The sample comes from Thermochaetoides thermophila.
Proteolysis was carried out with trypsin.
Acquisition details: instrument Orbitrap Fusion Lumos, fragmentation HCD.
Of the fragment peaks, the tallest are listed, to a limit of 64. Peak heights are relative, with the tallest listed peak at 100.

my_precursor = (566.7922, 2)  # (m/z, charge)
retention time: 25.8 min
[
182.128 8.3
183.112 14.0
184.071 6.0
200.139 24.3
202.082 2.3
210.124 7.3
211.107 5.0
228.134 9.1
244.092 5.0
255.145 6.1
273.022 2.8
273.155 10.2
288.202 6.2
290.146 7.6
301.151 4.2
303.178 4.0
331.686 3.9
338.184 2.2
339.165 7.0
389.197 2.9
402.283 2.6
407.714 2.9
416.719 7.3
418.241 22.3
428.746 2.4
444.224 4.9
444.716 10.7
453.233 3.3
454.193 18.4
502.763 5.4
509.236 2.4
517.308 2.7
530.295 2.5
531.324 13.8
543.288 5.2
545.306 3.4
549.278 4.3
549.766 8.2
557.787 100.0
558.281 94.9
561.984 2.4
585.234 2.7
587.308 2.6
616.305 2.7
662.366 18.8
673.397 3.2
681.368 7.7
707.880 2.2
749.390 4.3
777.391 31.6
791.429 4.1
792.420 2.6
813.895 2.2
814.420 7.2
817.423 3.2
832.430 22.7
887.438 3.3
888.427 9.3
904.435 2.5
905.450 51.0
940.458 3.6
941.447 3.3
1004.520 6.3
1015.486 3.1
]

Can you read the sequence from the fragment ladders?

The precursor's neutral mass is 1131.570 Da, given m/z 566.7922 and charge 2+.

y ions: C-terminus first, starting mass water plus a proton (19.018):
y2 290.146: +271.128 = a gap consistent with D + R
y3 418.241: +128.095 = K
y4 531.324: +113.083 = L/I
y5 662.366: +131.042 = M
y6 777.391: +115.025 = D
y7 905.450: +128.059 = Q
y8 1004.520: +99.070 = V
Spacing between the final y ion and MH+: 128.06 = Q

Reading, N- to C-terminus: QVQDMLK[271.128 Da] (unresolved stretches are given as masses). L stands for leucine or isoleucine, which have the same mass.

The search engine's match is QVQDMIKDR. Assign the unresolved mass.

- DR: calculated 271.128, observed 271.128
Calculated mass 1131.571 Da; observed 1131.570 Da.

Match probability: 0.99
Fragment assignments: 200.139 (a2), 210.124 (b2-18), 211.107 (b2-17), 228.134 (b2), 244.092 (int. QD), 290.146 (y2), 331.686 (y5^2+), 338.184 (b3-18), 339.165 (b3-17), 389.197 (y6^2+), 418.241 (y3), 444.224 (y7-18^2+), 444.716 (y7-17^2+), 453.233 (y7^2+), 454.193 (b4-17), 502.763 (y8^2+), 531.324 (y4), 557.787 (precursor-18^2+), 558.281 (precursor-17^2+), 585.234 (b5-17), 662.366 (y5), 777.391 (y6), 887.438 (y7-18), 888.427 (y7-17), 905.450 (y7), 940.458 (b8-18), 941.447 (b8-17), 1004.520 (y8)